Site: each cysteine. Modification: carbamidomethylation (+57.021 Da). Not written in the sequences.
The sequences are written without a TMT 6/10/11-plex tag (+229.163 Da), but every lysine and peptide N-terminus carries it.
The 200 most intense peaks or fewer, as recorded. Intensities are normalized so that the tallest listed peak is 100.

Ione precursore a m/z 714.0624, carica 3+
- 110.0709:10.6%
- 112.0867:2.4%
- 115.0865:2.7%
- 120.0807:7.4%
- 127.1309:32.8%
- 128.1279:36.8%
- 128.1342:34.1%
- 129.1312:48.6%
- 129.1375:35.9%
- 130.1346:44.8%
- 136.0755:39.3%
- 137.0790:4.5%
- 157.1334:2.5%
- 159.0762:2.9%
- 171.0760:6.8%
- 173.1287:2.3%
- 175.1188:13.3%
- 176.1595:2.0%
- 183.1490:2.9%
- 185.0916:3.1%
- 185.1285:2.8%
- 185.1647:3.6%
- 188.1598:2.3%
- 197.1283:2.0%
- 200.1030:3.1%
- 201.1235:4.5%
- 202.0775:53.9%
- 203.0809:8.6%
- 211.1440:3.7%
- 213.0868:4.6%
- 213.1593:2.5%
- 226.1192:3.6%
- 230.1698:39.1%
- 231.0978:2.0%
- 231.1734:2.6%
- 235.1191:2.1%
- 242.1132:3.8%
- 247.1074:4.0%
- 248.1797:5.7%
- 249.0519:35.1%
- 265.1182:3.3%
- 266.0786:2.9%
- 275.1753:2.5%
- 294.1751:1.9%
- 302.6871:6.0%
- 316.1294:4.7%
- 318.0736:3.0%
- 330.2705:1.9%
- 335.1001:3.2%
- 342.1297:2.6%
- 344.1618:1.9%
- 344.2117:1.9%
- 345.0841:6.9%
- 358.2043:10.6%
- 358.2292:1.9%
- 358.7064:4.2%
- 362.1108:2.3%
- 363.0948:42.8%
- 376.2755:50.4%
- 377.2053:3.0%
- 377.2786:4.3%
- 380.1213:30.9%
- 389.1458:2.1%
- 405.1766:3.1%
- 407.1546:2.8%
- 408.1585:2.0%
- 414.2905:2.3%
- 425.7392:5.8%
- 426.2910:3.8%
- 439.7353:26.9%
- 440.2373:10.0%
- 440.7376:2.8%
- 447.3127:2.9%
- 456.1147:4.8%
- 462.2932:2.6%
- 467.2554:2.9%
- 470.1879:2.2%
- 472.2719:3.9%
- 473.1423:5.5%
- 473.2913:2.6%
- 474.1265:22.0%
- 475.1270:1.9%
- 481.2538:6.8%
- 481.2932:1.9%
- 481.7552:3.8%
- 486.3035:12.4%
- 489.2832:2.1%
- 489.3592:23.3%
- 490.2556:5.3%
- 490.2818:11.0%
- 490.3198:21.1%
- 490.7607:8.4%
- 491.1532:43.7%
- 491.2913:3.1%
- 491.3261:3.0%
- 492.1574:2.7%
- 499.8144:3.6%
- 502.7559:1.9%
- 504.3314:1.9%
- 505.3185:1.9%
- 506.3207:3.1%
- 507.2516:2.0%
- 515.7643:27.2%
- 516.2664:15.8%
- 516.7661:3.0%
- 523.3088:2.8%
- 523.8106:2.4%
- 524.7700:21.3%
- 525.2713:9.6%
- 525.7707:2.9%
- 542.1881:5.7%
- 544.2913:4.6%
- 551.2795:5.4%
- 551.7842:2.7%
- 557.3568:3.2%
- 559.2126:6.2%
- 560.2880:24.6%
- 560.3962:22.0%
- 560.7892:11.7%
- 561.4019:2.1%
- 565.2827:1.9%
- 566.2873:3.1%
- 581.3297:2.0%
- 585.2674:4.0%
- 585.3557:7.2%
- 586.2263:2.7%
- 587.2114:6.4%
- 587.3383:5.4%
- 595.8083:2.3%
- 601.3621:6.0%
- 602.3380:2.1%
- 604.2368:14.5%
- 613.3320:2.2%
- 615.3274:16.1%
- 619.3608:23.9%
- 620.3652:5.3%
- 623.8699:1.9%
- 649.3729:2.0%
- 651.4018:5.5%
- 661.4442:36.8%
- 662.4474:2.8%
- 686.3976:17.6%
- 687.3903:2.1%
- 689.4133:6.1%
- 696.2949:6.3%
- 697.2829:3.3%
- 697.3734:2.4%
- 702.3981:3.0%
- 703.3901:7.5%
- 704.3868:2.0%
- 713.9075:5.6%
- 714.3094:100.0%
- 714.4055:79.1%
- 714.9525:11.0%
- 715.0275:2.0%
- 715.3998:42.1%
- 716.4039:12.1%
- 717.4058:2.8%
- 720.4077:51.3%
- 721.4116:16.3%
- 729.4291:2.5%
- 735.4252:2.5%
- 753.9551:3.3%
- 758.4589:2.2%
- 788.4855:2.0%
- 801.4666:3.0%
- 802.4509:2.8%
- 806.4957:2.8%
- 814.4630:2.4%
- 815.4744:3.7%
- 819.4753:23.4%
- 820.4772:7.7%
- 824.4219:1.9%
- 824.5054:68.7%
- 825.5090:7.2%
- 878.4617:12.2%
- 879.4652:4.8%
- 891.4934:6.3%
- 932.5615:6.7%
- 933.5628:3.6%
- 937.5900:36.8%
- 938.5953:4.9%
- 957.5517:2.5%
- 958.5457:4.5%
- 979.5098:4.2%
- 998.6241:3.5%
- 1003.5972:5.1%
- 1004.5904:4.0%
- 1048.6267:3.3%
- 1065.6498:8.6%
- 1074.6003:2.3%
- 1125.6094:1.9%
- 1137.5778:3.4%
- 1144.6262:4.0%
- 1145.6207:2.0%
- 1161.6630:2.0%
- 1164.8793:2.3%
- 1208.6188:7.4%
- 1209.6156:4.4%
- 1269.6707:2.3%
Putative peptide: M[Oxidation]IPQYTSAALVTENK
Confidence: high
Calculated monoisotopic mass: 2139.1651 Da
Precursor error: +0.1 ppm
Explained intensity: 31%
Backbone bonds with an ion: 11 of 14
Termini: one end was not made by the enzyme
Residues whose order the peaks leave open: I2-P3, Q4-Y5, S7-A8
Interpreted peaks:
  127.13 tag reporter
  128.13 tag reporter
  128.13 tag reporter
  129.13 tag reporter
  129.14 tag reporter
  130.13 tag reporter
  136.08 imm Y
  137.08 imm Y 13C
  230.17 tag ion
  231.17 tag ion 13C
  376.28 y1
  377.21 b1
  377.28 y1 13C
  426.29 b2-CH4SO
  462.29 a2
  473.29 y2-NH3
  490.32 y2
  587.34 b3
  602.34 y3-NH3
  619.36 y3
  620.37 y3 13C
  651.40 b4-CH4SO
  702.40 y4-H2O
  720.41 y4
  721.41 y4 13C
  801.47 y5-H2O
  802.45 y5-NH3
  814.46 b5-CH4SO
  819.48 y5
  820.48 y5 13C
  878.46 b5
  879.47 b5 13C
  932.56 y6
  933.56 y6 13C
  979.51 b6
  1003.60 y7
  1137.58 b8
  1161.66 y9
  1208.62 b9
  1209.62 b9 13C

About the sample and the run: The specimen is from Chryseobacterium sp. P567. Experimental condition: strain: WX1; material: cells; time: 24 h; medium: doxycycline degradation medium. Digestion protease: trypsin. The instrument in this experiment was Orbitrap Exploris 480; ions were fragmented by HCD.